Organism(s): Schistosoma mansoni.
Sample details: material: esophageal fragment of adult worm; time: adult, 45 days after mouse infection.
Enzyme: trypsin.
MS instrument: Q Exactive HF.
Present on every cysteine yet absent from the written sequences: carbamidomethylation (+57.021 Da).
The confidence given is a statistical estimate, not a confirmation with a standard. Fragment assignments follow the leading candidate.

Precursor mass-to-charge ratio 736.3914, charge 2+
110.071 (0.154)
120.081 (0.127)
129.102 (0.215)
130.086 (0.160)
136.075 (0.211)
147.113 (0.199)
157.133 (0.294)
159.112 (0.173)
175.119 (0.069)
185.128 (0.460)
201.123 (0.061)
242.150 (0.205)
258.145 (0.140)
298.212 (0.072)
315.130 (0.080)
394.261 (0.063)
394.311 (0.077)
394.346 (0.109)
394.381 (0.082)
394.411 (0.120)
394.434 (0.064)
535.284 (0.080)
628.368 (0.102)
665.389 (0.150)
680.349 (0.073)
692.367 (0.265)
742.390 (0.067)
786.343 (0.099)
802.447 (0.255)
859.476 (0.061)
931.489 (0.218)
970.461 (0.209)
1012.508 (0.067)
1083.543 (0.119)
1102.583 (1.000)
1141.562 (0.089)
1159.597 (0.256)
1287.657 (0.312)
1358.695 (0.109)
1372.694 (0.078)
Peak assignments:
147.113 y1
665.389 y5
802.447 y6
931.489 y7
1159.597 y9
1287.657 y11
1358.695 y12
185.128 b2
242.150 b3
970.461 b9
1083.543 b10
129.102 y1-H2O
130.086 y1-NH3
258.145 y2-H2O
157.133 a2
315.130 AGAD internal
110.071 H immonium
136.075 Y immonium
Hits:
1. IAGADIEHYLLEK (prob. 99%)
Mods: none
Calculated mass: 1470.7718 Da
Precursor error: -2.4 ppm
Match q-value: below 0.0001
Observed mass: 1470.768 Da
Order not fixed by the main ion series: D5-I6, L11-E12